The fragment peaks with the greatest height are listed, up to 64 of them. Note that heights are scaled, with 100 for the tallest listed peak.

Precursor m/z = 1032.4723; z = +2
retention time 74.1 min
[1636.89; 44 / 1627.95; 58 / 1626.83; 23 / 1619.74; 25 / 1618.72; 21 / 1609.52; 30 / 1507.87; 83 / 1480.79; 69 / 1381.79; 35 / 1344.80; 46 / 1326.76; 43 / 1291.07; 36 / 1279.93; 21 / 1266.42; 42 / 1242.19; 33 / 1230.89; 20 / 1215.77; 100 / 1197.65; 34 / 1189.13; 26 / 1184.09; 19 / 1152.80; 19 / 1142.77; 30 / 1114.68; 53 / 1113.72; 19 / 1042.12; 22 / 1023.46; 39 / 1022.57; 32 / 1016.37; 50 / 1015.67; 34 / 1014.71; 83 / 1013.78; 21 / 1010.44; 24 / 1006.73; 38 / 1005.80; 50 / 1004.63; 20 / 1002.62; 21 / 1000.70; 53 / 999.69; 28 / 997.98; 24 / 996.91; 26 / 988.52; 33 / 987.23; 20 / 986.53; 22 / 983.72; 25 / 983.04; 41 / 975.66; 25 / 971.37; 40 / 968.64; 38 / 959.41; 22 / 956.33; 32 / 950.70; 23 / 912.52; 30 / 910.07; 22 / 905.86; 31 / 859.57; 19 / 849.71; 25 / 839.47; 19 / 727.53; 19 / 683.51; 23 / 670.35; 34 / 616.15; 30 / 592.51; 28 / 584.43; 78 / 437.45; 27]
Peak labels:
- y3+, 437.45
- y4+, 584.43
- y5+, 683.51
- y7+, 912.52
- y8+, 999.69
- y9+, 1114.68
- y10+, 1215.77
- y11+, 1344.80
- y12+, 1507.87
- y13+, 1636.89
- y15++, 968.64
- b7+, 849.71
- b8+, 950.70
- b10+, 1152.80
- b12+, 1381.79
- b13+, 1480.79
- b14+, 1627.95
- precursor-H2O++, 1023.46
Call: GAWLEYETDSNDVFYVR - 0.99
Precursor mass error: +1.4 ppm | Matched intensity: 37% | Precursor neutral mass: 2062.930 Da | Order not shown by the fragments: G1-A2, W3-L4, N11-D12, Y15-R17

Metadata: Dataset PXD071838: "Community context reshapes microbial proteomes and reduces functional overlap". Pellets sonicated, supernatant proteins enriched with StrataClean beads; SDS-PAGE lanes cut and in-gel digested (pairwise pellets: S-Trap plus basic pH RP fractionation). C18 nanoLC 100 min gradient, CID on LTQ Orbitrap, Orbitrap Velos Pro or Orbitrap Elite. The protein sample was treated with trypsin for digestion. Spectra were acquired by CID fragmentation. Fragment masses are of low resolution, good to about 0.5 m/z.